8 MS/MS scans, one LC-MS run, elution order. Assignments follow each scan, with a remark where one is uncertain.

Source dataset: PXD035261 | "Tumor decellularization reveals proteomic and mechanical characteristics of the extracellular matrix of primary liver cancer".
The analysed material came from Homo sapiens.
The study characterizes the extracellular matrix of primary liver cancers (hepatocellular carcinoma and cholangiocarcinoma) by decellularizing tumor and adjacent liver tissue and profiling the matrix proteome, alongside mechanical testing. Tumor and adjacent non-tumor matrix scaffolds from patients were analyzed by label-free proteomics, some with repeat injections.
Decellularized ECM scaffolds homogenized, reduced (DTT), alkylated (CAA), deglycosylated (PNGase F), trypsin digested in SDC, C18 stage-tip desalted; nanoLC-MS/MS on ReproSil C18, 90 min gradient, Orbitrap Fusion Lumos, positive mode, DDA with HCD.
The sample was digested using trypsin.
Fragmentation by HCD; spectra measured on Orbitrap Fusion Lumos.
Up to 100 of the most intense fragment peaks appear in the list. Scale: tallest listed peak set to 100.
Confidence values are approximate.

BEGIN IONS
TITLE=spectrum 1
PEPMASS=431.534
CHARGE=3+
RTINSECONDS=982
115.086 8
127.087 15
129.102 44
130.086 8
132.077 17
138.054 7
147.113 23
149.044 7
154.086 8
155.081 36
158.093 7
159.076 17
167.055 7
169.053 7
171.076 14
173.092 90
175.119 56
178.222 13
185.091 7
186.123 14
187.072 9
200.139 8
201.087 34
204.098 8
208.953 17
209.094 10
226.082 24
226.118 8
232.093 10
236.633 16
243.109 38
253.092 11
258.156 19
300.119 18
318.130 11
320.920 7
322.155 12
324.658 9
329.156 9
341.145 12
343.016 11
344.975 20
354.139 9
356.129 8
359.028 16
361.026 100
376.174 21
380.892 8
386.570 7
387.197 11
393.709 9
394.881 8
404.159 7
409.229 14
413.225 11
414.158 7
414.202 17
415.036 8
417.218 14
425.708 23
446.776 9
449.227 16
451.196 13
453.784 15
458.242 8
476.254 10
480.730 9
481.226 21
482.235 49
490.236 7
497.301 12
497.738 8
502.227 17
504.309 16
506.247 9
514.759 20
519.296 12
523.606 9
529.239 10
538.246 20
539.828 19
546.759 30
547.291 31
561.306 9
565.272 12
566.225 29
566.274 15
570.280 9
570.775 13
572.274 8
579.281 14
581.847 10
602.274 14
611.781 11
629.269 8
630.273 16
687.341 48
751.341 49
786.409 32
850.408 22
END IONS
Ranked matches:
1. AENQVGKDEM[Oxidation]R (almost certain)
Termini: one end was not made by the enzyme; Order taken from the database: A1-E2, N3-Q4, G6-K7
Peaks accounted for: 158.093 [y1-17]; 173.092 [a2]; 175.119 [y1]; 201.087 [b2]; 258.156 [y2-64]; 322.155 [y2]; 376.174 [y6(2+)]; 387.197 [y3-64]; 393.709 [y7-64(2+)]; 425.708 [y7(2+)]; 451.196 [y3]; 480.730 [y8-18(2+)]; 481.226 [y8-17(2+)]; 502.227 [y4-64]; 514.759 [y9-64(2+)]; 538.246 [y9-17(2+)]; 546.759 [y9(2+)]; 566.225 [y4]; 602.274 [y10-18(2+)]; 687.341 [y6-64]; 751.341 [y6]; 786.409 [y7-64]; 850.408 [y7]

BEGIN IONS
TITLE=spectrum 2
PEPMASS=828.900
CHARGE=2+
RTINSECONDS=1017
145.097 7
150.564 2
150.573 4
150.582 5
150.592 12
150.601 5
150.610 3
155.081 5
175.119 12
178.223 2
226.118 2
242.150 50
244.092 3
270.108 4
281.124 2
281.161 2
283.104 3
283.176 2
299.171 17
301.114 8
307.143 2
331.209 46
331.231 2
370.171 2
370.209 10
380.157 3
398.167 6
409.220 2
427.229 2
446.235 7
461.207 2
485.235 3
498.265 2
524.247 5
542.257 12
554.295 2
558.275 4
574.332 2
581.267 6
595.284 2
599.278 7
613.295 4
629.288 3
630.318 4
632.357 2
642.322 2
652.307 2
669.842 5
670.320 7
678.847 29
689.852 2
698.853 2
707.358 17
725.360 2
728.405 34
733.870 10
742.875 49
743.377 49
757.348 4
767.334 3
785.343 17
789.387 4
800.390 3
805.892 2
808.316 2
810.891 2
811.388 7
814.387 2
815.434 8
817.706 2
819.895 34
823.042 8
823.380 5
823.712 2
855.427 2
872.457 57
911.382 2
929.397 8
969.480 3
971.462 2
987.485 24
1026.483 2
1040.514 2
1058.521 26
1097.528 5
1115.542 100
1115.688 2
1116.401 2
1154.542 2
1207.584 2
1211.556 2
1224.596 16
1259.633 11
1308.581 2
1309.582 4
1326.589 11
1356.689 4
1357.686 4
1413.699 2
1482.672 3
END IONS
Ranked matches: unknown

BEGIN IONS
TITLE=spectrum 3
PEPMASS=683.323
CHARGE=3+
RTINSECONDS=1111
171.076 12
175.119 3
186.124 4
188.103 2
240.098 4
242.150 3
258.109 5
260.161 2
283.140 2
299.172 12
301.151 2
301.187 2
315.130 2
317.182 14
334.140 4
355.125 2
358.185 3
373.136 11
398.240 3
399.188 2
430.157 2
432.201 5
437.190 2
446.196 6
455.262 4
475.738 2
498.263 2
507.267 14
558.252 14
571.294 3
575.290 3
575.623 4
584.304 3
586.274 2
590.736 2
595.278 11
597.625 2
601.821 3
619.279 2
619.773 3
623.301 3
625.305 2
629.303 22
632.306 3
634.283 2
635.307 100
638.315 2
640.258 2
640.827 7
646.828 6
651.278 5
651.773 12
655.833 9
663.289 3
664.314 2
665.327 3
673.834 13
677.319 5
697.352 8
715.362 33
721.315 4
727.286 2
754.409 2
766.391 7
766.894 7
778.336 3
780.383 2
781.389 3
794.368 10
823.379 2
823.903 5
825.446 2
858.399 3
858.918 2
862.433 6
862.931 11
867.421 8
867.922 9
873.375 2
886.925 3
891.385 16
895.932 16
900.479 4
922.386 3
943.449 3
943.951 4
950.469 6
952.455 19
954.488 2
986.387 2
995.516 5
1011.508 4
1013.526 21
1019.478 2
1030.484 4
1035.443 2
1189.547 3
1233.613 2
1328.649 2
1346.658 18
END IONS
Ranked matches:
1. GSP[Oxidation]GSDGKP[Oxidation]GYP[Oxidation]GKP[Oxidation]GLDGP[Oxidation]K (more likely than not)
Peaks accounted for: 240.098 [b3-18]; 242.150 [y2-18]; 258.109 [b3]; 260.161 [y2]; 299.172 [y3-18]; 301.151 [int(DGK)]; 315.130 [b4]; 317.182 [y3]; 334.140 [int(P[Oxidation]GY)]; 358.185 [y7(2+)]; 373.136 [int(P[Oxidation]GSD)]; 399.188 [int(P[Oxidation]GLD)]; 430.157 [int(P[Oxidation]GSDG)]; 498.263 [y10-18(2+)]; 507.267 [y10(2+)]; 558.252 [int(P[Oxidation]GSDGK)]; 584.304 [y6-18]; 597.625 [y18(3+)]; 632.306 [int(P[Oxidation]GYP[Oxidation]GK)]; 635.307 [y19(3+)]; 664.314 [y20(3+)]; 673.834 [y13(2+)]; 677.319 [prec-18(3+)]; 697.352 [y7-18]; 715.362 [y7]; 766.391 [y15(2+)]; 766.894 [y15(2+) iso1]; 823.903 [y16(2+)]; 825.446 [y8-18]; 867.421 [y17(2+)]; 867.922 [y17(2+) iso1]; 886.925 [y18-18(2+)]; 895.932 [y18(2+)]; 900.479 [y9]; 943.449 [y19-18(2+)]; 943.951 [y19-17(2+)]; 952.455 [y19(2+)]; 995.516 [y10-18]; 1013.526 [y10]; 1035.443 [b11]; 1233.613 [y12]; 1328.649 [y13-18]; 1346.658 [y13]

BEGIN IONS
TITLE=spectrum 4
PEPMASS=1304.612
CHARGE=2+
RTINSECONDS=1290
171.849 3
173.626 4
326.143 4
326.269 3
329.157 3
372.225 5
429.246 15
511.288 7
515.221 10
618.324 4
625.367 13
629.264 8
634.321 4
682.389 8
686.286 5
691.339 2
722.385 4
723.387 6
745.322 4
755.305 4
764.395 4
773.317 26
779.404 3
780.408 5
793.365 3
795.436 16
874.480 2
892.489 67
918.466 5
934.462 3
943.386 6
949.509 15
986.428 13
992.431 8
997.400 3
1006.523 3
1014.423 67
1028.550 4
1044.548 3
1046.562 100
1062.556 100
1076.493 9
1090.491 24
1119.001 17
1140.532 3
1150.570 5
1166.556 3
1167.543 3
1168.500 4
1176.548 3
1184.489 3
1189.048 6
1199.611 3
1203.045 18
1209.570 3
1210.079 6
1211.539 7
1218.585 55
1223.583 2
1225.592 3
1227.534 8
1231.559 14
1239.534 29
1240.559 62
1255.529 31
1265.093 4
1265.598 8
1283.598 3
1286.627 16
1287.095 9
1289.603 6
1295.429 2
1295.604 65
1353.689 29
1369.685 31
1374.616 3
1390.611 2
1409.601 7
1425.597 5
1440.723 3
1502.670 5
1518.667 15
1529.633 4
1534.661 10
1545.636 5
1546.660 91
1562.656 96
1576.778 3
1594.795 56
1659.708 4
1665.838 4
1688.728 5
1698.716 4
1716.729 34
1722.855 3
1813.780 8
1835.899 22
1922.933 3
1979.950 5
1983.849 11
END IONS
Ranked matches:
1. GDRGENGSP[Oxidation]GAPGAP[Oxidation]GHP[Oxidation]GPP[Oxidation]GPVGPAGK (more likely than not)
Peaks accounted for: 329.157 [b3]; 372.225 [y4]; 429.246 [y5]; 511.288 [y6-17]; 515.221 [b5]; 625.367 [y7]; 629.264 [b6]; 682.389 [y8]; 686.286 [b7]; 745.322 [a8]; 755.305 [b8-18]; 773.317 [b8]; 795.436 [y9]; 892.489 [y10]; 943.386 [b10]; 949.509 [y11]; 986.428 [a11]; 992.431 [b22(2+)]; 997.400 [b11-17]; 1014.423 [b11]; 1062.556 [y12]; 1090.491 [b24(2+)]; 1119.001 [b25(2+)]; 1140.532 [y26(2+)]; 1168.500 [b13]; 1199.611 [y13]; 1203.045 [b27(2+)]; 1209.570 [y27-18(2+)]; 1210.079 [y27-17(2+)]; 1211.539 [a14]; 1218.585 [y27(2+)]; 1231.559 [b28(2+)]; 1239.534 [b14]; 1295.604 [prec-18(2+)]; 1369.685 [y15]; 1409.601 [b16]; 1440.723 [y16]; 1518.667 [a17]; 1529.633 [b17-17]; 1546.660 [b17]; 1594.795 [y18]; 1659.708 [b18]; 1665.838 [y19]; 1688.728 [a19]; 1698.716 [b19-18]; 1716.729 [b19]; 1722.855 [y20]; 1813.780 [b20]; 1835.899 [y21]; 1922.933 [y22]; 1979.950 [y23]; 1983.849 [b22]

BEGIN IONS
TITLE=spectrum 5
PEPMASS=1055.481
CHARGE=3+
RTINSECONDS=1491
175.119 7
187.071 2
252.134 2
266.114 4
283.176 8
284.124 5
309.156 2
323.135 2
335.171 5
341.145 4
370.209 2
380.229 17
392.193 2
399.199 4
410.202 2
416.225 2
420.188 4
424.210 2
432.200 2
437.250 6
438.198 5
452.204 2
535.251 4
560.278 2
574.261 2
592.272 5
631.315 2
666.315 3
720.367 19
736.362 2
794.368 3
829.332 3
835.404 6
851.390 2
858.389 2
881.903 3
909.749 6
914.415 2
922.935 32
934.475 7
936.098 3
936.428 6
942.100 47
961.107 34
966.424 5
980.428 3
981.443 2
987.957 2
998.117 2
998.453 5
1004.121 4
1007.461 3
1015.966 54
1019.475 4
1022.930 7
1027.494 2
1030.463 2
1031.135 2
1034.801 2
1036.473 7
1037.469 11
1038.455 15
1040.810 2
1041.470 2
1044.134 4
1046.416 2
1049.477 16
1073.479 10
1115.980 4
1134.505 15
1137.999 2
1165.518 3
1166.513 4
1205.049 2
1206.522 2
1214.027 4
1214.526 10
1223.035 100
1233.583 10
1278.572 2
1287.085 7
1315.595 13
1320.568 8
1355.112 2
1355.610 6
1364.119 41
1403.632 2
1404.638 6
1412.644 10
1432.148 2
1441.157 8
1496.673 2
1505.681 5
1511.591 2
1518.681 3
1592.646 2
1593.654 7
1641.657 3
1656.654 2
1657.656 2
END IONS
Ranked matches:
1. GPEGPPGKP[Oxidation]GEDGEP[Oxidation]GRNGNP[Oxidation]GEVGFAGSP[Oxidation]GAR (more likely than not)
Peaks accounted for: 175.119 [y1]; 187.071 [int(EG)]; 252.134 [y5(2+)]; 266.114 [b3-18]; 283.176 [int(PGK)]; 284.124 [b3]; 309.156 [int(GPPG)]; 323.135 [b4-18]; 341.145 [b4]; 380.229 [int(PPGK)]; 399.199 [y4-17]; 410.202 [a5]; 416.225 [y4]; 420.188 [b5-18]; 438.198 [b5]; 535.251 [b6]; 560.278 [y6]; 574.261 [b7-18]; 592.272 [b7]; 631.315 [y7]; 720.367 [b8]; 835.404 [y9]; 914.415 [y19-17(2+)]; 922.935 [y19(2+)]; 934.475 [y10]; 961.107 [y30(3+)]; 966.424 [b20(2+)]; 1004.121 [y31(3+)]; 1007.461 [y21-17(2+)]; 1015.966 [y21(2+)]; 1019.475 [b11]; 1036.473 [y32(3+)]; 1049.477 [prec-18(3+)]; 1073.479 [y22(2+)]; 1115.980 [b23(2+)]; 1134.505 [b12]; 1137.999 [y23(2+)]; 1165.518 [b24(2+)]; 1166.513 [y24(2+)]; 1214.027 [y25-18(2+)]; 1214.526 [y25-17(2+)]; 1223.035 [y25(2+)]; 1233.583 [y13]; 1278.572 [y26-17(2+)]; 1287.085 [y26(2+)]; 1315.595 [y27(2+)]; 1320.568 [b14]; 1355.112 [y28-18(2+)]; 1355.610 [y28-17(2+)]; 1364.119 [y28(2+)]; 1403.632 [y29-18(2+)]; 1404.638 [y15]; 1412.644 [y29(2+)]; 1432.148 [y30-18(2+)]; 1441.157 [y30(2+)]; 1496.673 [y31-18(2+)]; 1505.681 [y31(2+)]; 1518.681 [y16]

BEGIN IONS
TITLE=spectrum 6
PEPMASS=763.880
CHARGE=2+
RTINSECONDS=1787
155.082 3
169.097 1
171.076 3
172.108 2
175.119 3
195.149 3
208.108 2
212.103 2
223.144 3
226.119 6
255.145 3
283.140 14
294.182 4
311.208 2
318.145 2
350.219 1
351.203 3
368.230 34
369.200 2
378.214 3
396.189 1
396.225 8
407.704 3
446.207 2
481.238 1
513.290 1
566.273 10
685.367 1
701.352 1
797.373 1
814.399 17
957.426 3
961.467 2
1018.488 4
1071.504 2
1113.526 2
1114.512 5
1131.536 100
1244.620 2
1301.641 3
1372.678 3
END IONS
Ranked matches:
1. GPAGIP[Oxidation]GFP[Oxidation]GM[Oxidation]KGHR (more likely than not)
Peaks accounted for: 155.082 [b2]; 169.097 [int(PA)]; 171.076 [int(P[Oxidation]G)]; 175.119 [y1]; 208.108 [b3-18]; 226.119 [b3]; 255.145 [a4]; 283.140 [b4]; 318.145 [int(P[Oxidation]GF)]; 368.230 [a5]; 369.200 [y3]; 378.214 [b5-18]; 396.225 [b5]; 407.704 [y7(2+)]; 446.207 [int(P[Oxidation]GM[Oxidation]K)]; 481.238 [y8(2+)]; 566.273 [y10(2+)]; 701.352 [y6]; 797.373 [y7-17]; 814.399 [y7]; 961.467 [y8]; 1018.488 [y9]; 1114.512 [y10-17]; 1131.536 [y10]; 1244.620 [y11]; 1301.641 [y12]; 1372.678 [y13]

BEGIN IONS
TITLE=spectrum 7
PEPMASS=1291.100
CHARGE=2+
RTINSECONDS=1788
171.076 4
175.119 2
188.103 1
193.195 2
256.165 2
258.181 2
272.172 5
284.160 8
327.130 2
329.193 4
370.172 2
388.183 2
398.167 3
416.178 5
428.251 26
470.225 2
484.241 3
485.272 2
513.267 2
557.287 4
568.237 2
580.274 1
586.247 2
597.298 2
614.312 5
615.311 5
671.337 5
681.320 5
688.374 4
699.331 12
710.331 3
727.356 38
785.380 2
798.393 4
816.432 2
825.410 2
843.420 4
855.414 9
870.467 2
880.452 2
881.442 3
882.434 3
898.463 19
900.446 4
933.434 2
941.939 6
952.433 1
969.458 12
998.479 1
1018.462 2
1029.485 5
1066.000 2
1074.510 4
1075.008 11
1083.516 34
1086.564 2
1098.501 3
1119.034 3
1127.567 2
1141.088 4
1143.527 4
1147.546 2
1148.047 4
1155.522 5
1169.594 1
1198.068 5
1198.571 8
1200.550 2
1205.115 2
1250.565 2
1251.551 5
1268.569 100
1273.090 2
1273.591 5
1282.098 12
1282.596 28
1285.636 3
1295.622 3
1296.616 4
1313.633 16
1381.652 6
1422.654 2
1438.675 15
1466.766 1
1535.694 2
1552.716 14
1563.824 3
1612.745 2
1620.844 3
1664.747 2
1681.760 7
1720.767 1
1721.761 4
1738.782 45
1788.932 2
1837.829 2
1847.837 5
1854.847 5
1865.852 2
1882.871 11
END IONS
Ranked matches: no peptide assigned

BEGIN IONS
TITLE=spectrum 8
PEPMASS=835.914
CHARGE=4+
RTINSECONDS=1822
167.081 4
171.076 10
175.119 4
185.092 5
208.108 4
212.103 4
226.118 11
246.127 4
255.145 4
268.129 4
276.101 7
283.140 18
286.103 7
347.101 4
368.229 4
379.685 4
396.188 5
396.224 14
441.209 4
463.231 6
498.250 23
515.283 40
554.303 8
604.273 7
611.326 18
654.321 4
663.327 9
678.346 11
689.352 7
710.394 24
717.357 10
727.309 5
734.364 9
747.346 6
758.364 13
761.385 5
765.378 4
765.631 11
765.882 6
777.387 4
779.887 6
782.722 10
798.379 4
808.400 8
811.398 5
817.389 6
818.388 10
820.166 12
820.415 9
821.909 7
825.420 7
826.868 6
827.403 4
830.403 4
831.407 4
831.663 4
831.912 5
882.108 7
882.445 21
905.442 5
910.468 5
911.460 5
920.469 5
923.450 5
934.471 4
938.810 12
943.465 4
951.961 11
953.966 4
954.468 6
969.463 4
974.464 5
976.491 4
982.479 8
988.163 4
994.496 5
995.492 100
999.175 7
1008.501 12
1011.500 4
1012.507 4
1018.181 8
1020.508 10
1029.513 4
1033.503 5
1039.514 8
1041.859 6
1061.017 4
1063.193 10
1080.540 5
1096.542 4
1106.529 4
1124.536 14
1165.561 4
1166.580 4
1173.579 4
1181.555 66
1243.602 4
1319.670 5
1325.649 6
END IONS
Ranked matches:
1. GPAGP[Oxidation]MGLTGRP[Oxidation]GPVGP[Oxidation]P[Oxidation]GSGGLKGEP[Oxidation]GDVGPQGPR (less likely)
2. GPAGPM[Oxidation]GLTGRP[Oxidation]GPVGP[Oxidation]P[Oxidation]GSGGLKGEP[Oxidation]GDVGPQGPR (less likely)
Peaks accounted for for the first candidate: 171.076 [int(GP[Oxidation])]; 175.119 [y1]; 208.108 [b3-18]; 226.118 [b3]; 255.145 [y2-17]; 268.129 [int(P[Oxidation]GP)]; 283.140 [b4]; 286.103 [int(P[Oxidation]GD)]; 396.188 [b5]; 498.250 [y10(2+)]; 554.303 [y5]; 611.326 [y6]; 689.352 [b15(2+)]; 710.394 [y7]; 765.378 [b17-18(2+)]; 765.882 [b17-17(2+)]; 777.387 [y25(3+)]; 782.722 [b26(3+)]; 798.379 [b9]; 808.400 [y8-17]; 820.415 [b27(3+)]; 821.909 [b18-18(2+)]; 825.420 [y8]; 831.407 [prec-18(4+)]; 831.663 [prec-17(4+)]; 831.912 [y18-18(2+)]; 882.108 [y28(3+)]; 882.445 [y9]; 938.810 [y30(3+)]; 953.966 [y20(2+)]; 954.468 [y20(2+) iso1]; 982.479 [y21(2+)]; 995.492 [y10]; 1011.500 [b11]; 1012.507 [b11 iso1]; 1080.540 [b24(2+)]; 1106.529 [b12-18]; 1165.561 [y25(2+)]; 1173.579 [b26(2+)]